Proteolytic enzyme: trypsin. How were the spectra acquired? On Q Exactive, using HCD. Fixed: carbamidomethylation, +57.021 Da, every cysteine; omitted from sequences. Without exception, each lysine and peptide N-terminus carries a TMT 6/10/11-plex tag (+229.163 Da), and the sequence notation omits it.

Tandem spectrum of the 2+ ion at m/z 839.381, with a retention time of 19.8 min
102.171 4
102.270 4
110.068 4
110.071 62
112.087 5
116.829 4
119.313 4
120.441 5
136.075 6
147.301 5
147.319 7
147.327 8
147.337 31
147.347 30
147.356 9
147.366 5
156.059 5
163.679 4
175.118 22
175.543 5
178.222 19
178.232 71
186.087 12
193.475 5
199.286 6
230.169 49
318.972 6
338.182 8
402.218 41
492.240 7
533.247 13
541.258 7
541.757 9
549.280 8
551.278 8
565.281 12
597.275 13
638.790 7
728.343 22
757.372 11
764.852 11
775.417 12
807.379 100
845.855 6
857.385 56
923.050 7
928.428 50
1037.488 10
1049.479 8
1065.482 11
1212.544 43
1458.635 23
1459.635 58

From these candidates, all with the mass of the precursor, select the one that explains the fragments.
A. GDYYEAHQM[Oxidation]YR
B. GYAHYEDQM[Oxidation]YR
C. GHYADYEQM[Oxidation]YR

GDYYEAHQM[Oxidation]YR, option A.

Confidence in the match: 99%
Fragment ions: {"175.118": "y1", "338.182": "y2", "402.218": "b2", "565.281": "b3", "728.343": "b4", "857.385": "b5", "928.428": "b6", "1065.482": "b7", "533.247": "b7^2", "597.275": "b8^2", "549.280": "y4-64", "757.372": "y6-64", "1049.479": "y8-64", "1212.544": "y9-64", "1037.488": "a7", "807.379": "precursor-64^2", "110.071": "Imm-H", "112.087": "Imm-R-17", "136.075": "Imm-Y", "230.169": "cleaved tag"}